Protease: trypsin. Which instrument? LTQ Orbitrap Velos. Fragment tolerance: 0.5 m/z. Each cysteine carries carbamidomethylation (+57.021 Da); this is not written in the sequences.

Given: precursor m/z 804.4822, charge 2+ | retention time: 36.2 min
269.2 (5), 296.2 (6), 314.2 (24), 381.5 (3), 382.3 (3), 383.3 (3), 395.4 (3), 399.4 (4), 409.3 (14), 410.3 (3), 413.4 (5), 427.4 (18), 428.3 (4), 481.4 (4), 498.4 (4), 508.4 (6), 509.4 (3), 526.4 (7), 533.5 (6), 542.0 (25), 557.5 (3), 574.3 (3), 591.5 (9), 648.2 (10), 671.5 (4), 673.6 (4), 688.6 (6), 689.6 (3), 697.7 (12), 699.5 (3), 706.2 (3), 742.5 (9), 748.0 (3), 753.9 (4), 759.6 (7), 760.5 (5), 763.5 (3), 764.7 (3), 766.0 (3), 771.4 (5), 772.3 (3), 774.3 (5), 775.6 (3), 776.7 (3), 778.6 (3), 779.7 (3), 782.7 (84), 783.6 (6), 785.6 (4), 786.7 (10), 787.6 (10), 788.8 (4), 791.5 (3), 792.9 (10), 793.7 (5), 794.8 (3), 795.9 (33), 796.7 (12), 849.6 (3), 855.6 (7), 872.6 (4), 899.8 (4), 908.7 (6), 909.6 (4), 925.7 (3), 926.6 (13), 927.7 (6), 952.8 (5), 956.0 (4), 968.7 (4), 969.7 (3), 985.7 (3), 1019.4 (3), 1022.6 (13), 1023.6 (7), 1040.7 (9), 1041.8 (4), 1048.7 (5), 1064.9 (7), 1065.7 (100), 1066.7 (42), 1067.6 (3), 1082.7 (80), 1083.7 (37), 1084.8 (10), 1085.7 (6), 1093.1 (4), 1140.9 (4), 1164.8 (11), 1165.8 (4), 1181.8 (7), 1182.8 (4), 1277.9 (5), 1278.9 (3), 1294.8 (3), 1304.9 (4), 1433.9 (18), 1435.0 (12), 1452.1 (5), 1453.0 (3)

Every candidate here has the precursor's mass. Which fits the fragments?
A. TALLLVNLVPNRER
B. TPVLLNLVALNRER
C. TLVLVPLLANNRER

C, i.e. TLVLVPLLANNRER.

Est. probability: 99%
Peak assignments:
574.3 y4
759.6 y6
872.6 y7
985.7 y8
1082.7 y9
542.0 y9 2+
1181.8 y10
591.5 y10 2+
1294.8 y11
648.2 y11 2+
697.7 y12 2+
314.2 b3
427.4 b4
526.4 b5
849.6 b8
1304.9 b12
1433.9 b13
671.5 y5-NH3
742.5 y6-NH3
968.7 y8-NH3
1065.7 y9-NH3
1164.8 y10-NH3
1277.9 y11-NH3
296.2 b3-H2O
409.3 b4-H2O
508.4 b5-H2O
399.4 a4
498.4 a5
795.9 parent-H2O 2+
410.3 b4-H2O isotope
428.3 b4 isotope
969.7 y8-NH3 isotope
1066.7 y9-NH3 isotope
1083.7 y9 isotope
1165.8 y10-NH3 isotope
1182.8 y10 isotope
1278.9 y11-NH3 isotope
1435.0 b13 isotope